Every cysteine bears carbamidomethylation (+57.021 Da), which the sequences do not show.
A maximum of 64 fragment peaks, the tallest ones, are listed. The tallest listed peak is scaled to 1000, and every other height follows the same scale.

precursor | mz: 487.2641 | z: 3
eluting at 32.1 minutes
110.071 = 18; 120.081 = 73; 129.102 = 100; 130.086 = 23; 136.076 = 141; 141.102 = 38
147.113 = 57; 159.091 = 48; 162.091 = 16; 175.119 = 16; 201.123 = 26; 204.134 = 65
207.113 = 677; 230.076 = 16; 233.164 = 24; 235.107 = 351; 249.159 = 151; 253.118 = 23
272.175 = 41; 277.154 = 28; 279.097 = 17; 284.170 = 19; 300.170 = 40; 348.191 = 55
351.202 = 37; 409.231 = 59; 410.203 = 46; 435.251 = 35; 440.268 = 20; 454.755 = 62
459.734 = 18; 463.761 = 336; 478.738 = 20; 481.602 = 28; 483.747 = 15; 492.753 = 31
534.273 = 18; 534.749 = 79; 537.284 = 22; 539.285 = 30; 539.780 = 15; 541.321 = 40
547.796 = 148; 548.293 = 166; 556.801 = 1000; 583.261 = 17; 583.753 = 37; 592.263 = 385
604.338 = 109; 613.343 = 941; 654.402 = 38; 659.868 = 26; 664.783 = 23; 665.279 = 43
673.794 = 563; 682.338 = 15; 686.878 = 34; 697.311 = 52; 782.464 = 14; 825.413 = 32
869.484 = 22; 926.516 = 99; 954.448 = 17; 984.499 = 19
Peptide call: SFIWGSQLTRHK (prob. 0.99)
Chemical formula: C67H102N20O17 | Theoretical neutral mass: 1458.7732 Da | Bonds covered: 11 of 11 | Order not shown by the fragments: none
Fragment annotation: 110.071 (immonium H); 120.081 (immonium F); 129.102 (y1-H2O); 130.086 (y1-NH3); 147.113 (y1); 159.091 (immonium W); 207.113 (a2); 235.107 (b2); 272.175 (int. IW-CO); 284.170 (y2); 300.170 (int. IW); 348.191 (b3); 409.231 (y10^3); 435.251 (y7^2); 440.268 (y3); 454.755 (y8-H2O^2); 463.761 (y8^2); 534.273 (b4); 541.321 (y4); 547.796 (y9-H2O^2); 548.293 (y9-NH3^2); 556.801 (y9^2); 604.338 (y10-H2O^2); 613.343 (y10^2); 654.402 (y5); 686.878 (y11^2); 782.464 (y6); 869.484 (y7); 926.516 (y8)

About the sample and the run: The sample: run type: standard. Spectra were acquired by HCD fragmentation. The peptides are synthetic standards.